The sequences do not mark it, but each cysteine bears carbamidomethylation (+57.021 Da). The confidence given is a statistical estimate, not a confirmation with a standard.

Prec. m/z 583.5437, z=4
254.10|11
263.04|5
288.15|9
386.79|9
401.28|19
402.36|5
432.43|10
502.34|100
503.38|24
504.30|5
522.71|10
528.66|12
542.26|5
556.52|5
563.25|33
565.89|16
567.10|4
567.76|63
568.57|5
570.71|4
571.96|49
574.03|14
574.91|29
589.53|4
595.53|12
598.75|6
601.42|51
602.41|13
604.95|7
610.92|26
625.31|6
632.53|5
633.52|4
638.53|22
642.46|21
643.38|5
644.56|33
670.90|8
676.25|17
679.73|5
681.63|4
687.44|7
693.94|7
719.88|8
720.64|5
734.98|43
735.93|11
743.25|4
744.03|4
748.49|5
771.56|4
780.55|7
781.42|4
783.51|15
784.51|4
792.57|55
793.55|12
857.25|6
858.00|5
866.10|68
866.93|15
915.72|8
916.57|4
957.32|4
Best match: RPN(+0.98)GQAFSSHLSGQDM(+15.99)VTLLR
Confidence: 0.85
Alternative assignments: RPNGQ(+0.98)AFSSHLSGQDM(+15.99)VTLLR 0.10
Positional isomers that this scan does not fully resolve.
Calculated monoisotopic mass: 2330.1437 Da; Mass error: +0.8 ppm; Intensity explained: 57%; Cleavages seen: 13 of 20; Protein match: Encapsulin nanocompartment protein Rv1762c (Rv1762c, O06797); Protein positions: 132-152; Neutral mass: 2330.146 Da
Interpreted peaks under the best match: 288.15 = y2, 401.28 = y3, 502.34 = y4, 601.42 = y5, 748.49 = y6, 432.43 = y7++, 780.55 = y14++, 254.10 = b2, 625.31 = b6, 386.79 = b7++, 542.26 = b10++, 598.75 = b11++, 642.46 = b12++, 670.90 = b13++, 734.98 = b14++, 792.57 = b15++, 528.66 = b15+++, 866.10 = b16++, 610.92 = b17+++, 644.56 = b18+++, 783.51 = b15-H2O++, 719.88 = b20+++ or y20-H2O+++, 402.36 = y3 isotope, 503.38 = y4 isotope, 602.41 = y5 isotope

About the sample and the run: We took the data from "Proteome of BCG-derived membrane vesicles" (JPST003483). Derived from Mycobacterium tuberculosis variant bovis BCG. Sample conditions: strain: BCG; material: membrane vesicles; extract: SDS-PAGE in-gel tryptic digest. Digestion was done with trypsin. For these measurements the instrument was LTQ Orbitrap Velos Pro. Expect fragment mass errors of up to 0.5 m/z.